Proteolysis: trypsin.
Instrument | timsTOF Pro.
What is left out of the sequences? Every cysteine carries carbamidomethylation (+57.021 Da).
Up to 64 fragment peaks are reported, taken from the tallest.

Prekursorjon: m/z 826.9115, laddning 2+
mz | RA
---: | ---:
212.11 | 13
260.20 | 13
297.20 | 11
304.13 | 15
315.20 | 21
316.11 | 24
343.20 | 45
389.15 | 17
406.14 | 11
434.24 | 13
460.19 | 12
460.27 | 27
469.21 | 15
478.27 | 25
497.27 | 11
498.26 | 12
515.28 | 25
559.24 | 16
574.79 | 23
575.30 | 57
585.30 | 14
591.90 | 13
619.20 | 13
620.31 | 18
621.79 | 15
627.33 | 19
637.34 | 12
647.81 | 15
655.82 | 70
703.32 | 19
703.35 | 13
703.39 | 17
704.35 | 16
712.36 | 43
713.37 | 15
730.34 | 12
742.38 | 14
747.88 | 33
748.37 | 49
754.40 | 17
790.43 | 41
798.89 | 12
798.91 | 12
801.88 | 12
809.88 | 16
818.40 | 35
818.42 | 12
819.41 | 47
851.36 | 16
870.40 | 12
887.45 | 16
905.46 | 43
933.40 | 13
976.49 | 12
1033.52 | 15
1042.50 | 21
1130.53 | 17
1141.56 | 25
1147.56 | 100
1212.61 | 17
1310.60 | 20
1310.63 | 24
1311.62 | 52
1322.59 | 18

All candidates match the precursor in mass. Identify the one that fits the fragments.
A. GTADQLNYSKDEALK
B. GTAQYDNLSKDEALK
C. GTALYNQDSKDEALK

C

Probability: 99%
Marked peaks: y4 at 460.27, y5 +D at 575.30, y6 +K at 703.39, y7 +S at 790.43, y8 +D at 905.46, y9 +Q at 1033.52, y10 +N at 1147.56, y11 +Y at 1310.63, y11²⁺ at 655.82, y12²⁺ +L at 712.36, y13²⁺ +A at 747.88, b4 at 343.20, b6 +YN at 620.31, b7 +Q at 748.37, b12 at 1322.59, y8-H2O at 887.45, y10-NH3 at 1130.53, y12-H2O²⁺ at 703.35, b3-H2O at 212.11, b7-H2O at 730.34, b9-NH3 at 933.40, a4 at 315.20, parent-NH3²⁺ at 818.40, int(DEA) at 316.11